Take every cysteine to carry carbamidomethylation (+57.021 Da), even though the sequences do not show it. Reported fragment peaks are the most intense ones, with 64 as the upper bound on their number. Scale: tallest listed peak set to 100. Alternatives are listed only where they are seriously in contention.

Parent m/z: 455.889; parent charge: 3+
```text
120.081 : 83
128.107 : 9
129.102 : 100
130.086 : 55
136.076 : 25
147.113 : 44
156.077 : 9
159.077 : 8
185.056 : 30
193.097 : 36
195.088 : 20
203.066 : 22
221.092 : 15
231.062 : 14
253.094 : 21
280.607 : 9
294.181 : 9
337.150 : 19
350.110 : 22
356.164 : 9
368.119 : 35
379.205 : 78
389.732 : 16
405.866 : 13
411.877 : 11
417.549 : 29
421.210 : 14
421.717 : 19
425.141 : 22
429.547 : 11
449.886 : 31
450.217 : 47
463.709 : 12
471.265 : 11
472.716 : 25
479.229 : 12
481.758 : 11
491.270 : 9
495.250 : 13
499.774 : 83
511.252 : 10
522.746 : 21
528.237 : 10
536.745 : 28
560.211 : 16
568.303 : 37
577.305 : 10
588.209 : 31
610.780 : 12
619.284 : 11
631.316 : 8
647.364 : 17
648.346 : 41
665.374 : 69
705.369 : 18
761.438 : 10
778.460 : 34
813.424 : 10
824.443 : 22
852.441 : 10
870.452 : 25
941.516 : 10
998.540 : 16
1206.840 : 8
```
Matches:
- DDHGYISRQFK [almost certain]
Molecular formula: C60H88N18O19
Bonds covered: 9 of 10
From protein: Protein lethal(2)essential for life-like (LOC113496127, A0A7E5VS07)
Position in protein: 106-116
Organism: Trichoplusia ni
Residues whose order the peaks leave open: S7-R8
Marked peaks: immonium F 120.081, y(1)-18 129.102, y(1)-17 130.086, immonium Y 136.076, y(1) 147.113, int GY-28 193.097, int HG 195.088, a(2) 203.066, int GY 221.092, b(2) 231.062, int DH 253.094, y(2) 294.181, b(3)-18 350.110, b(3) 368.119, y(9)(3+) 379.205, y(6)(2+) 389.732, y(10)(3+) 417.549, int GYIS 421.210, b(4) 425.141, p-18(3+) 449.886, p-17(3+) 450.217, b(8)-18(2+) 463.709, y(7)(2+) 471.265, b(8)(2+) 472.716, y(8)(2+) 499.774, b(9)-17(2+) 528.237, b(9)(2+) 536.745, a(5) 560.211, y(9)(2+) 568.303, b(5) 588.209, y(5)-18 647.364, y(5)-17 648.346, y(5) 665.374, y(6)-17 761.438, y(6) 778.460, y(7) 941.516, y(8) 998.540

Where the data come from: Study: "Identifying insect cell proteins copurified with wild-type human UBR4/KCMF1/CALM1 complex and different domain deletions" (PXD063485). Sample origin: Trichoplusia ni. The peptides come from proteins digested with trypsin. How were the spectra acquired? On Orbitrap Exploris 480, using HCD.